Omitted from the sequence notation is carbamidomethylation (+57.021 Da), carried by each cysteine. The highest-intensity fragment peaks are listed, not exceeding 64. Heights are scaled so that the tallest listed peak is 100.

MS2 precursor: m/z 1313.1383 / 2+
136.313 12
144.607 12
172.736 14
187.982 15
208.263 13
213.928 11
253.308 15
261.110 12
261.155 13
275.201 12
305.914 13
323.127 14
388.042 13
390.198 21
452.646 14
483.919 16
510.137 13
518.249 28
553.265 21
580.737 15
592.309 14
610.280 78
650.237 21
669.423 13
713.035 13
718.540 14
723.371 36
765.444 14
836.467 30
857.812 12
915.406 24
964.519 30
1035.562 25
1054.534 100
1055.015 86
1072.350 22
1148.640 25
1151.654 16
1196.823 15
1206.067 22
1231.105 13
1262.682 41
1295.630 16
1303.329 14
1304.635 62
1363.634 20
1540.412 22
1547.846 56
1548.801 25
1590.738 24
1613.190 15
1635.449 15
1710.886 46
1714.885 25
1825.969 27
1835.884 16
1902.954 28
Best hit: ITSTDPNADYGK(succ)NLAQLLGYENK (near certain, 99%)
Modifications: succinylation on K12; Chemical formula: C114H177N29O42; Monoisotopic mass: 2624.2606 Da; Share of listed intensity explained: 54%; Cleavages seen: 14 of 22; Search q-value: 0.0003; Protein match: Citrate synthase, mitochondrial (CIT1, P00890); Organism: Saccharomyces cerevisiae; Precursor neutral mass: 2624.262 Da
Peak annotations: 261.155: y(2), 390.198: y(3), 553.265: y(4), 610.280: y(5), 723.371: y(6), 836.467: y(7), 964.519: y(8), 1035.562: y(9), 1148.640: y(10), 1262.682: y(11), 1547.846: y(13), 1710.886: y(14), 1054.534: y(18)²⁺, 1206.067: y(21)²⁺, 518.249: b(5), 915.406: b(9), 1363.634: b(12), 1590.738: b(14), 1902.954: b(17), 1231.105: b(22)-H2O²⁺, 1304.635: parent-NH3²⁺

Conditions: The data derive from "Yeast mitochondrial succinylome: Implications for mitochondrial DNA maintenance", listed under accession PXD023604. Derived from Saccharomyces cerevisiae. The study maps lysine succinylation of proteins in purified mitochondria of Saccharomyces cerevisiae. Mitoplasts from wild type and an LSC1 deletion strain (succinyl-CoA ligase subunit) were analysed in biological triplicates, with anti-succinyllysine enrichment and a protein background aliquot. Sample details: material: mitochondria (mitoplasts); genotype: wild type; extract: anti-succinyllysine enrichment. Enzyme used for proteolysis: trypsin. MS/MS on LTQ Orbitrap Elite, fragmentation by HCD.